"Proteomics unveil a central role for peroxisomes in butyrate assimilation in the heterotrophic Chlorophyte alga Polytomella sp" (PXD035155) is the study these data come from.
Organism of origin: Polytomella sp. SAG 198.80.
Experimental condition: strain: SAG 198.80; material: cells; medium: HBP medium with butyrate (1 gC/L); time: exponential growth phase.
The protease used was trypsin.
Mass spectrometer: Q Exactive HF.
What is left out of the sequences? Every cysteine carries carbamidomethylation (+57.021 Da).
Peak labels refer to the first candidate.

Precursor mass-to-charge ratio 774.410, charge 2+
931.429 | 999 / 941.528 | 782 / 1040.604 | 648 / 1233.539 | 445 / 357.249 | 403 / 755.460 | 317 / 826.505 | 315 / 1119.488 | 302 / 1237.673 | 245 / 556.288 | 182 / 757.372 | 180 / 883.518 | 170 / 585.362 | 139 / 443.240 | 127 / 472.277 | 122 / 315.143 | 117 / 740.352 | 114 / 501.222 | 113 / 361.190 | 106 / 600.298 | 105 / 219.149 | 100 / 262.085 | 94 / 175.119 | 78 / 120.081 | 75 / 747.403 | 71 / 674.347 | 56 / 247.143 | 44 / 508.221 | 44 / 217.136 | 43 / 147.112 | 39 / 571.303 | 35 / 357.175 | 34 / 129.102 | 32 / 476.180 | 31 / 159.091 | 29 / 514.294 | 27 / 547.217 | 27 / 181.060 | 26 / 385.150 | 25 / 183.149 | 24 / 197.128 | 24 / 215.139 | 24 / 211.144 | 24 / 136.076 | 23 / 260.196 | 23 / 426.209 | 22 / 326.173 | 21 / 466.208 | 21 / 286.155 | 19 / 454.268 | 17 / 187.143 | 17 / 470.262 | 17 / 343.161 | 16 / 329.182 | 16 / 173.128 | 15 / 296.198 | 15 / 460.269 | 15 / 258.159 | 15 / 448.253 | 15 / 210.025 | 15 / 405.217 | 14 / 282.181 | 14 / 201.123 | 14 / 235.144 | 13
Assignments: 120.081 -> Imm-F | 129.102 -> y1-H2O | 147.112 -> y1 | 183.149 -> int(PL-CO) | 211.144 -> int(PL) | 219.149 -> a2 | 247.143 -> b2 | 260.196 -> y2 | 262.085 -> int(NM(ox)) | 326.173 -> int(IDP) | 343.161 -> int(VDAG) | 357.175 -> int(DAGI) | 357.249 -> y3 | 361.190 -> b3 | 454.268 -> y4-H2O | 472.277 -> y4 | 476.180 -> int(NM(ox)VD) | 508.221 -> b4 | 585.362 -> y5 | 755.460 -> y7 | 826.505 -> y8 | 941.528 -> y9 | 1040.604 -> y10 | 1237.673 -> y12-CH4SO
Candidate: FVNM(ox)VDAGIIDPLK, 0.99
Monoisotopic mass: 1546.8065 Da | Explained intensity: 51% | Precursor neutral mass: 1546.805 Da | Order taken from the database: F1-V2, G8-I9